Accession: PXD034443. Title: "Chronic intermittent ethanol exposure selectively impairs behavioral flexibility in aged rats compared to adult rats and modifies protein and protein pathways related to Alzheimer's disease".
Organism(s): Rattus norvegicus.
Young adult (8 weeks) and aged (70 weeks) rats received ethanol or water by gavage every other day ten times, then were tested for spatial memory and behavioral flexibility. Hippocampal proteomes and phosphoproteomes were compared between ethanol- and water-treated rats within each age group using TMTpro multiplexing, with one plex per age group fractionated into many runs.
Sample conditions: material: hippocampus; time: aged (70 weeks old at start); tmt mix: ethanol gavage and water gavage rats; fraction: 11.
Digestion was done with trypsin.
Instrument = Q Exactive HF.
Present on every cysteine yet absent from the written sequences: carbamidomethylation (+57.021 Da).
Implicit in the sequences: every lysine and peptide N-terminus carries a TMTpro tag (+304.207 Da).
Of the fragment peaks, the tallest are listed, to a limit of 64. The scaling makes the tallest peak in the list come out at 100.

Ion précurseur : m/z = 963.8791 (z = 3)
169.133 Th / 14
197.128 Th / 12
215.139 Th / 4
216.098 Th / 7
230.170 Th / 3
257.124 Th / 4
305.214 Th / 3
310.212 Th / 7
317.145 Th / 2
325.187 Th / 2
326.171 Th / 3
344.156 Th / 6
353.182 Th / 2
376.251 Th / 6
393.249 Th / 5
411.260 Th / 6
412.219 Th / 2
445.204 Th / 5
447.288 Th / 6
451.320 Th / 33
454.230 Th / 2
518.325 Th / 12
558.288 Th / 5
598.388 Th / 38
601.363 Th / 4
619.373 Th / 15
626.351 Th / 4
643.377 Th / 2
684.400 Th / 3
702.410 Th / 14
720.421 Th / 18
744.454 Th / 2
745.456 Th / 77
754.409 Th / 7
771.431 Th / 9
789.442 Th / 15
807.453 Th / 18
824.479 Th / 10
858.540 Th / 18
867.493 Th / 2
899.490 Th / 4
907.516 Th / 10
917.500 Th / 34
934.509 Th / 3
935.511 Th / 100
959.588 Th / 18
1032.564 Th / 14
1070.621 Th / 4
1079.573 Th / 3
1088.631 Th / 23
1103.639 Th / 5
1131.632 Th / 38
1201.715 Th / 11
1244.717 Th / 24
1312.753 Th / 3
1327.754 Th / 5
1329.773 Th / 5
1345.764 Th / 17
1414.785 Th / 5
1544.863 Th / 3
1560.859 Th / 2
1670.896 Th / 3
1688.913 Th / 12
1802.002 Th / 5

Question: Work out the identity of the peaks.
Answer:
169.133: internal PV-CO
197.128: internal PV
215.139: internal LT
216.098: internal SQ
257.124: internal QQ
305.214: tag ion
310.212: internal PVL
317.145: internal TSQ
325.187: internal QPV
344.156: internal SQQ
376.251: b1
411.260: internal PVLT
412.219: internal SQPV
445.204: internal TSQQ
447.288: b2
451.320: y1
518.325: b3
598.388: y2
601.363: y7^2
619.373: b4
626.351: internal PVLTSQ
702.410: b5-H2O
720.421: b5
745.456: y3
789.442: b6-H2O
807.453: b6
858.540: y4
907.516: a7
917.500: b7-H2O
935.511: b7
959.588: y5
1032.564: b8
1070.621: y6-H2O
1088.631: y6
1103.639: a9
1131.632: b9
1201.715: y7
1244.717: b10
1312.753: y8-NH3
1327.754: b11-H2O
1329.773: y8
1345.764: b11
1414.785: b12-H2O
1544.863: y10
1560.859: b13
1670.896: b14-H2O
1688.913: b14
1802.002: b15

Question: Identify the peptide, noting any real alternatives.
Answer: AAATTSQPVLTSQQIETIFFK
Posterior probability: 99%

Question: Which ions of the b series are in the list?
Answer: b1, b2, b3, b4, b5, b6, b7, b8, b9, b10, b11, b13, b14 and b15.

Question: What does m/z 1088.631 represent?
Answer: m/z 1088.631 is labelled y6, which refers to the last 6 residues (ETIFFK), charge 1+.

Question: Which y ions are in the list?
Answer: y1, y2, y3, y4, y5, y6, y7, y8 and y10.

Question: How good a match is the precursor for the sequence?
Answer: A theoretical m/z of 963.8788 puts the error at +0.4 ppm.